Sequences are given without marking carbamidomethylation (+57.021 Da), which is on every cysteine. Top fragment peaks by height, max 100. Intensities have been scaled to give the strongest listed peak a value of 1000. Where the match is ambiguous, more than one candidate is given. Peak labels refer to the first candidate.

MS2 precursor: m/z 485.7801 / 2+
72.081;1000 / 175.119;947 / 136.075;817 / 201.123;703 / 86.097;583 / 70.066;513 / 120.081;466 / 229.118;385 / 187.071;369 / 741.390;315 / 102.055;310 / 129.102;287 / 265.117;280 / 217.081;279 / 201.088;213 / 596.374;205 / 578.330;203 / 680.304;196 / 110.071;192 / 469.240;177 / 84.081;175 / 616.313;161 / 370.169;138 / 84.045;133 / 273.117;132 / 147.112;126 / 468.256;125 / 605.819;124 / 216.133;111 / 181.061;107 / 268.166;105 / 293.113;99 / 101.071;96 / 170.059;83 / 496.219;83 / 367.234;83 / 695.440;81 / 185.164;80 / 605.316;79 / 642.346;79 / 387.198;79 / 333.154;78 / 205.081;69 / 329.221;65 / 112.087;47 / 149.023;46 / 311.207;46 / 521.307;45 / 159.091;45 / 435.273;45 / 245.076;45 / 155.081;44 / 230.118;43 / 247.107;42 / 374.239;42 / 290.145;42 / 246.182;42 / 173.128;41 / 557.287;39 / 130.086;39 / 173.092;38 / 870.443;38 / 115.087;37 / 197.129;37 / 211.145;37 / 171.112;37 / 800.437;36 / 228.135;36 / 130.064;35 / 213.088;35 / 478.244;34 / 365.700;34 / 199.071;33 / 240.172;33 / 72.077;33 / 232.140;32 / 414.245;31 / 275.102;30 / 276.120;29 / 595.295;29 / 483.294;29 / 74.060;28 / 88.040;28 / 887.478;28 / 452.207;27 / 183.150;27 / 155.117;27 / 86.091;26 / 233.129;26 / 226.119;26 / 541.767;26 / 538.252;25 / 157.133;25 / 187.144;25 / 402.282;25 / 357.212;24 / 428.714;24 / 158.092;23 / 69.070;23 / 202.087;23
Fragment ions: 205.081: y2+; 276.120: y3+; 642.346: y7+; 216.133: b2+; 329.221: b3+; 483.294: b5+; 596.374: b6+; 695.440: b7+; 187.071: y2-H2O+; 311.207: b3-H2O+; 268.166: int(LPG); 367.234: int(PGIV); 70.066: imm P; 72.081: imm V; 84.045: imm E-H2O; 84.081: imm K-NH3; 86.097: imm L/I; 102.055: imm E
ID: SKLPGIVAEG
P(correct): 60%
Neutral mass: 969.546 Da

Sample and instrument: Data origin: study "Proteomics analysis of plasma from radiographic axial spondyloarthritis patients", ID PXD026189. The sample under study is from Homo sapiens. The sample: material: depleted plasma; treatment: adalimumab; clinical group: axial spondyloarthritis, non-responder. Peptides were generated by digestion with trypsin. MS/MS acquired on Q Exactive HF.